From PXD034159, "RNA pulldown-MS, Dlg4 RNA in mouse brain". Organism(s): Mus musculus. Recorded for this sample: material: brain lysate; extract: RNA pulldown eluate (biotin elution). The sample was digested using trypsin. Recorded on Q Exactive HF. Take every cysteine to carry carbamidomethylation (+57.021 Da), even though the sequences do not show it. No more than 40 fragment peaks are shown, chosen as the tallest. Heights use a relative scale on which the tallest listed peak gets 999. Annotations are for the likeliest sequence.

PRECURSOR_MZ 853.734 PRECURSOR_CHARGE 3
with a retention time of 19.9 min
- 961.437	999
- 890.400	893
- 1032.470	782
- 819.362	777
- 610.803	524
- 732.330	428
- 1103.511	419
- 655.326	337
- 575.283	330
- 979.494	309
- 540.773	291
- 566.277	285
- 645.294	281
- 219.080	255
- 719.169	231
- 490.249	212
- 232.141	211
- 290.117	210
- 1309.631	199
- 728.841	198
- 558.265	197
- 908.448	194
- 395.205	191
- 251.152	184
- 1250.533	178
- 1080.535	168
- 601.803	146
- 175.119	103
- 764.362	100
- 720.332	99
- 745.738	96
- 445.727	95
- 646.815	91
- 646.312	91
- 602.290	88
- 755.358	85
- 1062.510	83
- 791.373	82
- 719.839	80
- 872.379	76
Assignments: 175.119 -> y1+ +R; 232.141 -> y2+ +G; 395.205 -> y3+ +Y; 558.265 -> y4+ +Y; 645.294 -> y5+ +S; 732.330 -> y6+ +S; 819.362 -> y7+ +S; 890.400 -> y8+ +A; 961.437 -> y9+ +A; 1032.470 -> y10+ +A; 1103.511 -> y11+ +A; 1250.533 -> y12+ +M(+15.99); 251.152 -> b2+ +HL; 908.448 -> b9+; 979.494 -> b10+ +A; 490.249 -> b10++; 1080.535 -> b11+ +T; 540.773 -> b11++; 1309.631 -> b14+ +SAA; 655.326 -> b14++; 728.841 -> b15++ +M(+15.99); 764.362 -> b16++ +A; 872.379 -> y8-H2O+; 445.727 -> b9-H2O++; 575.283 -> b12-H2O++; 610.803 -> b13-H2O++; 646.312 -> b14-H2O++; 646.815 -> b14-NH3++; 719.839 -> b15-H2O++; 720.332 -> b15-NH3++; 755.358 -> b16-H2O++; 791.373 -> b17-NH3++; 219.080 -> internal AM(+15.99); 290.117 -> internal AAM(+15.99)
Proposed sequence: HLLQNSGSAATSAAM(+15.99)AAAASSSYYGR
Confidence in the match: near certain, 99%
PTMs: oxidation on M15
Formula: C106H167N33O39S
Theoretical neutral mass: 2558.1820 Da
Explained intensity: 91%
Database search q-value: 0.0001
Protein's organism: Mus musculus
Precursor neutral mass: 2558.180 Da